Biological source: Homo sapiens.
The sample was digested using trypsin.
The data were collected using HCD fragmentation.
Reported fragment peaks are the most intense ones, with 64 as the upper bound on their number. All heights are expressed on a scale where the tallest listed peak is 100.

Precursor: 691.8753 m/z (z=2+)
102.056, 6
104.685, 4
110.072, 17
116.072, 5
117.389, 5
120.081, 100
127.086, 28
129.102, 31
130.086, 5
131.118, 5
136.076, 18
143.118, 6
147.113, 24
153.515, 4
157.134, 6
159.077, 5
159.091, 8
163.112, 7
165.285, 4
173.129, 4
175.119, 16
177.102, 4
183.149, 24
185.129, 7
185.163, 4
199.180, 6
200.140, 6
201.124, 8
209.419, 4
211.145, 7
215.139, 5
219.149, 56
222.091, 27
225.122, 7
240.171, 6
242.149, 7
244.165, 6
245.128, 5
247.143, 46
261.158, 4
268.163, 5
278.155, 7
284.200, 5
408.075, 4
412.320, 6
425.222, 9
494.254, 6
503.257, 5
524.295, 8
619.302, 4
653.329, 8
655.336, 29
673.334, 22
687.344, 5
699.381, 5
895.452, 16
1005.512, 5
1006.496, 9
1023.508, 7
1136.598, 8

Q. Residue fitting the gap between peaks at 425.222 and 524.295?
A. gap=99.073; residue=valine (V); residue mass=99.068

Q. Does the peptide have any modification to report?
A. Yes, it has deamidation on Q5.

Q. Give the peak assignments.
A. 147.113 y1+ +K, 278.155 y2+ +M, 425.222 y3+ +F, 524.295 y4+ +V, 653.329 y5+ +E, 895.452 y7+ +Q[+0.9840]L, 1023.508 y8+ +Q, 1136.598 y9+ +L, 247.143 b2+ +VF, 129.102 y1-H2O+, 130.086 y1-NH3+, 1005.512 y8-H2O+, 1006.496 y8-NH3+, 503.257 y8-H2O++, 219.149 a2+, 242.149 internal LQ, 261.158 internal FL, 102.056 immonium E, 120.081 immonium F

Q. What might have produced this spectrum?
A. VFLQQ[+0.9840]LEVFMK [98%]